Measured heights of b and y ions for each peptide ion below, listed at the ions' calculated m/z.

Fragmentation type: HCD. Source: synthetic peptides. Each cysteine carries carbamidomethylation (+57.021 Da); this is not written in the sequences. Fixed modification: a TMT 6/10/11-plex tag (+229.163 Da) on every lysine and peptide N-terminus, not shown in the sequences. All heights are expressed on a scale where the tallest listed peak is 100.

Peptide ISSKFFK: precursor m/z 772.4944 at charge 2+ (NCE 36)
peak(343.254, 70.0) b1
peak(376.276, 51.0) y1
peak(430.286, 24.0) b2
peak(437.792, 6.0) b4^2
peak(511.326, 6.0) b5^2
peak(514.339, 9.0) y4^2
peak(517.318, 9.0) b3
peak(523.344, 30.0) y2
peak(557.855, 17.0) y5^2
peak(584.860, 14.0) b6^2
peak(601.371, 50.0) y6^2
peak(670.413, 38.0) y3
peak(874.576, 29.0) b4
peak(1021.645, 29.0) b5
peak(1027.670, 14.0) y4
peak(1114.703, 24.0) y5
peak(1168.713, 28.0) b6
peak(1201.734, 100.0) y6

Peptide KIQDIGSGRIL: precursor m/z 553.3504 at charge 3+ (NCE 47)
peak(132.102, 6.0) y1
peak(245.186, 6.0) y2
peak(294.218, 24.0) b1^2
peak(350.760, 10.0) b2^2
peak(401.287, 7.0) y3
peak(414.789, 14.0) b3^2
peak(458.309, 4.0) y4
peak(472.302, 100.0) b4^2
peak(528.845, 7.0) b5^2
peak(557.355, 17.0) b6^2
peak(600.871, 6.0) b7^2
peak(602.362, 29.0) y6
peak(629.382, 9.0) b8^2
peak(700.512, 1.0) b2
peak(715.446, 39.0) y7
peak(830.473, 5.0) y8
peak(943.598, 4.0) b4
peak(958.532, 7.0) y9
peak(1071.616, 6.0) y10

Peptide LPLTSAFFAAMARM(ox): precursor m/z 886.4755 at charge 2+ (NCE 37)
peak(343.254, 100.0) b1
peak(440.307, 5.0) b2
peak(553.391, 5.0) b3
peak(595.269, 1.0) y5
peak(654.439, 5.0) b4
peak(666.306, 2.0) y6
peak(741.471, 4.0) b5
peak(803.952, 4.0) b13^2
peak(812.508, 7.0) b6
peak(959.576, 8.0) b7
peak(1106.645, 3.0) b8
peak(1118.512, 2.0) y10
peak(1177.682, 3.0) b9
peak(1219.560, 1.0) y11
peak(1248.719, 3.0) b10
peak(1429.697, 4.0) y13

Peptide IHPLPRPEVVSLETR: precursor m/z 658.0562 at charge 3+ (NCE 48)
peak(175.119, 63.0) y1
peak(240.660, 6.0) b2^2
peak(276.167, 100.0) y2
peak(289.187, 2.0) b3^2
peak(343.254, 92.0) b1
peak(345.729, 1.0) b4^2
peak(405.209, 5.0) y3
peak(472.306, 3.0) b6^2
peak(480.313, 90.0) b2
peak(515.282, 2.0) y9^2
peak(518.293, 4.0) y4
peak(577.366, 7.0) b3
peak(585.353, 11.0) b8^2
peak(593.333, 2.0) y10^2
peak(605.325, 8.0) y5
peak(634.887, 5.0) b9^2
peak(641.859, 3.0) y11^2
peak(684.422, 4.0) b10^2
peak(690.450, 11.0) b4
peak(704.394, 9.0) y6
peak(727.938, 2.0) b11^2
peak(746.928, 5.0) y13^2
peak(803.462, 13.0) y7
peak(815.457, 2.0) y14^2
peak(932.505, 5.0) y8
peak(1029.557, 27.0) y9
peak(1169.699, 2.0) b8

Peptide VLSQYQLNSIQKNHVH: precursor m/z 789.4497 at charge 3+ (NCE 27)
peak(156.077, 100.0) y1
peak(255.145, 16.9) y2
peak(329.239, 15.6) b1
peak(392.204, 6.5) y3
peak(442.323, 14.3) b2
peak(496.285, 13.0) y6^2
peak(552.827, 6.5) y7^2
peak(653.365, 7.8) y9^2
peak(657.413, 28.6) b4
peak(709.907, 7.8) y10^2
peak(820.477, 16.9) b5
peak(863.505, 10.4) y5
peak(931.051, 24.7) b12^2
peak(948.535, 23.4) b6
peak(988.073, 29.9) b13^2
peak(991.563, 14.3) y6
peak(1019.555, 9.1) y15^2
peak(1056.602, 41.6) b14^2
peak(1106.136, 45.5) b15^2
peak(1305.723, 7.8) y9

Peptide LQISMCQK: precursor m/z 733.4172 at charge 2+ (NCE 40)
peak(343.254, 67.0) b1
peak(376.276, 45.0) y1
peak(471.313, 100.0) b2
peak(504.334, 19.0) y2
peak(584.397, 28.0) b3
peak(664.365, 27.0) y3
peak(671.429, 24.0) b4
peak(795.405, 12.0) y4
peak(802.469, 10.0) b5
peak(882.438, 29.0) y5
peak(962.500, 6.0) b6
peak(995.522, 13.0) y6
peak(1123.580, 11.0) y7

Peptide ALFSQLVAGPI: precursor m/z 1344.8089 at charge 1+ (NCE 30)
peak(229.155, 4.0) y2
peak(286.176, 2.0) y3
peak(301.207, 11.0) b1
peak(414.291, 20.0) b2
peak(561.360, 28.0) b3
peak(648.392, 21.0) b4
peak(776.450, 79.0) b5
peak(889.534, 100.0) b6
peak(988.603, 84.0) b7
peak(1059.640, 55.0) b8
peak(1116.661, 29.0) b9

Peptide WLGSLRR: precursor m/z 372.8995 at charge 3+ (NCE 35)
peak(166.114, 2.0) y2^2
peak(175.119, 100.0) y1
peak(222.656, 6.0) y3^2
peak(266.172, 6.0) y4^2
peak(294.682, 10.0) y5^2
peak(331.220, 4.0) y2
peak(351.224, 29.0) y6^2
peak(416.250, 93.0) b1
peak(471.790, 11.0) b6^2
peak(529.334, 27.0) b2
peak(531.336, 4.0) y4
peak(586.355, 28.0) b3
peak(588.358, 21.0) y5
peak(673.387, 18.0) b4
peak(701.442, 19.0) y6
peak(786.471, 5.0) b5